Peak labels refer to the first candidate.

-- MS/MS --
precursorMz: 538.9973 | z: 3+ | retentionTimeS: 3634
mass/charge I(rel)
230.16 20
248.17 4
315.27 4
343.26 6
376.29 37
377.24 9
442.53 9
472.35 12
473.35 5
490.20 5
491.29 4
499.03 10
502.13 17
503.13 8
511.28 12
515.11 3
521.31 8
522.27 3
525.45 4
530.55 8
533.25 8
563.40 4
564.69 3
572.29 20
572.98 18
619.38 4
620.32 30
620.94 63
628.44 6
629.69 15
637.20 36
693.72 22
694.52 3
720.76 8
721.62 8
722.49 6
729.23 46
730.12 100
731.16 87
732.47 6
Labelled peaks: {"376.29": "y1", "377.24": "y1+i", "442.53": "b6^2", "499.03": "b7^2", "530.55": "y7^2", "619.38": "y3", "620.32": "b9^2", "732.47": "y4"}
Peptide matches:
1. [+229.1629]-RLGDDPLSRK[+229.1629] - 95%
Modifications: a TMT 6/10/11-plex tag on the N-terminus and a TMT 6/10/11-plex tag on K10 | Calculated mass: 1613.9619 Da | Precursor error: +5.1 ppm | Backbone bonds with an ion: 4 of 9 | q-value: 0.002 | Observed mass: 1613.970 Da

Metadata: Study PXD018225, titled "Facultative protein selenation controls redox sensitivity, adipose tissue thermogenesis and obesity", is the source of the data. The material is from Mus musculus. Protease for the digest: trypsin. Instrument: LTQ Orbitrap Velos, CID. Fragment masses are of low resolution, good to about 0.5 m/z.